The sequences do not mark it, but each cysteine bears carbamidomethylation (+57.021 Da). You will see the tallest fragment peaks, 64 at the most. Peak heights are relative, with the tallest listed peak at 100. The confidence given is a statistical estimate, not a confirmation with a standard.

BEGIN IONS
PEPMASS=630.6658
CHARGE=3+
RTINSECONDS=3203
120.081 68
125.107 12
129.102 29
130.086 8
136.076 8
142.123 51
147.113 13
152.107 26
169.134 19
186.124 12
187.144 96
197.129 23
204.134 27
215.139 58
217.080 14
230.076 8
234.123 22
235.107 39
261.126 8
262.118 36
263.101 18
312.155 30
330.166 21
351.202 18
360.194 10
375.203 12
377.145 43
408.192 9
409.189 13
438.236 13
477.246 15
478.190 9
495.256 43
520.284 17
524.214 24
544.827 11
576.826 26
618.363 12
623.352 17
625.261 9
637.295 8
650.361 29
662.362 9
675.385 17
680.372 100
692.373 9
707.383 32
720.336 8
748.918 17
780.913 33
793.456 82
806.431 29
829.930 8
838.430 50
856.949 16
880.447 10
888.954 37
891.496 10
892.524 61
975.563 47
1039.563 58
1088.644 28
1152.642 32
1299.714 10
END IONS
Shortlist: {"LTDFNFLM[Oxidation]VLGKGSFGK": 0.99}
Molecular formula: C88H136N20O24S
Intensity explained: 90%
Bond coverage: 16 of 16
Precursor neutral mass: 1888.976 Da
Residues whose order the peaks leave open: none
Ion assignments:
120.081 imm F
129.102 y1-H2O
130.086 y1-NH3
147.113 y1
186.124 y2-H2O
187.144 a2
197.129 b2-H2O
204.134 y2
215.139 b2
217.080 TD internal
234.123 FN-CO internal
235.107 SF internal
261.126 LM[Oxidation] internal
262.118 FN internal
263.101 DF internal
312.155 b3-H2O
330.166 b3
351.202 y3
360.194 LM[Oxidation]V internal
375.203 NFL internal
377.145 DFN internal
408.192 FLM[Oxidation] internal
409.189 FNF internal
438.236 y4
477.246 y5-H2O
478.190 TDFN internal
495.256 y5
520.284 y10^2
524.214 DFNF internal
544.827 y11-CH4SO^2
576.826 y11^2
618.363 y12-CH4SO^2
623.352 y6
650.361 y12^2
662.362 y7-H2O
675.385 y13-CH4SO^2
680.372 y7
707.383 y13^2
720.336 b6-H2O
748.918 y14-CH4SO^2
780.913 y14^2
793.456 y8
806.431 y15-CH4SO^2
838.430 y15^2
856.949 y16-CH4SO^2
880.447 y16-NH3^2
888.954 y16^2
892.524 y9
975.563 y10-CH4SO
1039.563 y10
1088.644 y11-CH4SO
1152.642 y11
1299.714 y12

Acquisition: The sample was taken from Homo sapiens. For digestion, trypsin was used. Peptides were fragmented with HCD.